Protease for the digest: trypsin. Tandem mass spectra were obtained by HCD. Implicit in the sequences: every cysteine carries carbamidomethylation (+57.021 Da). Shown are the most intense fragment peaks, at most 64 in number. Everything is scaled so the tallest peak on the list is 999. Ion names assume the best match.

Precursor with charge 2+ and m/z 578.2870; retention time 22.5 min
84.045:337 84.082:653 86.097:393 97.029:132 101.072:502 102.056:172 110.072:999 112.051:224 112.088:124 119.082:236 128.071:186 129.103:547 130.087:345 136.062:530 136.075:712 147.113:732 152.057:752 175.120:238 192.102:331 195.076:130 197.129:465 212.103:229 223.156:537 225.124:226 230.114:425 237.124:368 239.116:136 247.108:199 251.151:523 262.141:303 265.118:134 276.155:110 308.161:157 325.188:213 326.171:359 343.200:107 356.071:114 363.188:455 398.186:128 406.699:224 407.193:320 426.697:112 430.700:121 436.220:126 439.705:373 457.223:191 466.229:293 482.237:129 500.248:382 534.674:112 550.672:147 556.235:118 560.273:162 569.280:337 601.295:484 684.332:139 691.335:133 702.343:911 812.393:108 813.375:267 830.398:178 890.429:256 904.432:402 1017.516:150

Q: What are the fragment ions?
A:
y1 +K: 147.113
y2 +D: 262.141
y3 +T: 363.188
y4 +H: 500.248
y5 +T: 601.295
y6 +T: 702.343
y7 +Q: 830.398
y8^2+ +T: 466.229
b2 +[-17.0265]-QL: 225.124
b3 +T: 326.171
y1-H2O: 129.103
y1-NH3: 130.087
y4-H2O: 482.237
y6-H2O: 684.332
y7-H2O: 812.393
y7-NH3: 813.375
y7-H2O^2+: 406.699
y7-NH3^2+: 407.193
y8-H2O^2+: 457.223
b3-H2O: 308.161
b4-H2O: 436.220
a1: 84.045
a2: 197.129
precursor-H2O^2+: 569.280
int TQ-H2O: 212.103
int TQ: 230.114
int TH: 239.116
int LTQ-H2O: 325.188
int LTQ: 343.200
immonium K-NH3: 84.082
immonium L/I: 86.097
immonium Q: 101.072
immonium H: 110.072

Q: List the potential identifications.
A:
1. [-17.0265]-QLTQTTHTDK (confident)

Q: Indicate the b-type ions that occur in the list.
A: b2 and b3.